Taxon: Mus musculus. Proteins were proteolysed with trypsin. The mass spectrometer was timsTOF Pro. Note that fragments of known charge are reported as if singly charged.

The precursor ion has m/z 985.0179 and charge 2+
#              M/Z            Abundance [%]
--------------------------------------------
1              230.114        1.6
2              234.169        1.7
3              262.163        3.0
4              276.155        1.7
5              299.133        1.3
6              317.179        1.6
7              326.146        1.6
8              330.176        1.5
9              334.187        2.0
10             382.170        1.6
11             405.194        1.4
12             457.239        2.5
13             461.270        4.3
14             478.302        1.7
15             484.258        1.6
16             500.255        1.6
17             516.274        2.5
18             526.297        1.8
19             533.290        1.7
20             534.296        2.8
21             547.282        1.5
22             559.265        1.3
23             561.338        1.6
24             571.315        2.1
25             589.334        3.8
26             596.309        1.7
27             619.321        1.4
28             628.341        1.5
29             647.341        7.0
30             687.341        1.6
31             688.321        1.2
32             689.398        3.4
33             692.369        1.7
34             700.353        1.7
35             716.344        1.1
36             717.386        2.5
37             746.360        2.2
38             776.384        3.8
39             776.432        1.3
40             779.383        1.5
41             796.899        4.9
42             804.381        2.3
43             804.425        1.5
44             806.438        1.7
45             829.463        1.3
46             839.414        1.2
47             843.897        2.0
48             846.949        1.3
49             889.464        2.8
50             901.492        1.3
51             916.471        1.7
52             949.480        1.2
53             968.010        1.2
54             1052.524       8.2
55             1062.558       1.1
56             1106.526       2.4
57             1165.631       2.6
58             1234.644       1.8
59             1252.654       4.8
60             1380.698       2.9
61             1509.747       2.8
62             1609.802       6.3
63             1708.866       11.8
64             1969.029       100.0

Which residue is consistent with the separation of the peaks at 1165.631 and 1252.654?
The difference is 87.023, which corresponds to serine (S), residue mass 87.032.

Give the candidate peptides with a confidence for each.
FLVTQGASIYIENKEEK
ID confidence: very high

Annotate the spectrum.
p = 1969.029, y(15) = 1708.866, y(8) = 1052.524, y(5) = 647.341, y(14) = 1609.802, y(14)-17^2 = 796.899, y(10) = 1252.654, b(4) = 461.270, b(5) = 589.334, y(6) = 776.384, a(7) = 689.398, y(12) = 1380.698, y(7) = 889.464, y(9) = 1165.631, b(7) = 717.386, y(4)-17 = 516.274, y(13)-17^2 = 746.360, b(5)-18 = 571.315, y(10)-18 = 1234.644, y(2) = 276.155, y(4) = 533.290, b(7)-17 = 700.353, a(5) = 561.338, b(6)-18 = 628.341, b(8) = 804.425, y(3) = 405.194, a(8) = 776.432, b(10)-18 = 1062.558

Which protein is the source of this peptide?
26S proteasome non-ATPase regulatory subunit 10 (Psmd10, Q9Z2X2), residues 190 to 206.